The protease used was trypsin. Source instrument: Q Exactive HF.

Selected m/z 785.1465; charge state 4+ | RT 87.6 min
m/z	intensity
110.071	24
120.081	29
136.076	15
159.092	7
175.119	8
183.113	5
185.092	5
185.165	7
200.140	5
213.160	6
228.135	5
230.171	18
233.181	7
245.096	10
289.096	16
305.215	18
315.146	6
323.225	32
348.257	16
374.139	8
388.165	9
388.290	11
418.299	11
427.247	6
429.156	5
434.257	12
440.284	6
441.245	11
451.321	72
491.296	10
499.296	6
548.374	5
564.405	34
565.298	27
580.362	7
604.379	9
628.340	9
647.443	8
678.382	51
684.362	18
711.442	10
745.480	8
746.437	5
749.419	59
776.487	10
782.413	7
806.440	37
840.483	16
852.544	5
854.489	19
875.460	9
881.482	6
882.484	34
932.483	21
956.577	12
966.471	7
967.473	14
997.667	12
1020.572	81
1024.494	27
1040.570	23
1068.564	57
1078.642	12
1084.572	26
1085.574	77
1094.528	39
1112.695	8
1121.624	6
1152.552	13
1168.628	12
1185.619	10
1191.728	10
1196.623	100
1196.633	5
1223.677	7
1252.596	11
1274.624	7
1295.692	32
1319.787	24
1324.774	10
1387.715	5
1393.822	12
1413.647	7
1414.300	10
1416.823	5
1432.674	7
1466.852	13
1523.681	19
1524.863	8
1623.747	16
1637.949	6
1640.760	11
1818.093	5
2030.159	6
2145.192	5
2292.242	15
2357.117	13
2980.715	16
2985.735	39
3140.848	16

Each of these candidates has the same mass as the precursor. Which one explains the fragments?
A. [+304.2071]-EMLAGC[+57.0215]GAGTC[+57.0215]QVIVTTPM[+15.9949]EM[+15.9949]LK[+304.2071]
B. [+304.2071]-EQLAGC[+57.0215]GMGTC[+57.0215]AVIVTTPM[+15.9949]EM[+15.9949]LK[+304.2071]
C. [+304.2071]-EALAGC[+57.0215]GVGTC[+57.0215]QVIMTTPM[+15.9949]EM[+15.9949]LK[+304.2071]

Answer: A

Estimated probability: 0.99
Fragment matches:
y1	451.321
y2	564.405
y3	711.442
y4	840.483
y6	1084.572
y7	1185.619
b1	434.257
b2	565.298
b3	678.382
b4	749.419
b5	806.440
b6	966.471
b8	1094.528
b10	1252.596
y3-CH4SO	647.443
y4-CH4SO	776.487
y6-CH4SO	1020.572
y7-CH4SO	1121.624
y9-H2O²⁺	684.362
int AGC[+57.0215]	289.096
int PM[+15.9949]E	374.139
int C[+57.0215]QV	388.165
int QVIV	440.284
intact tag	305.215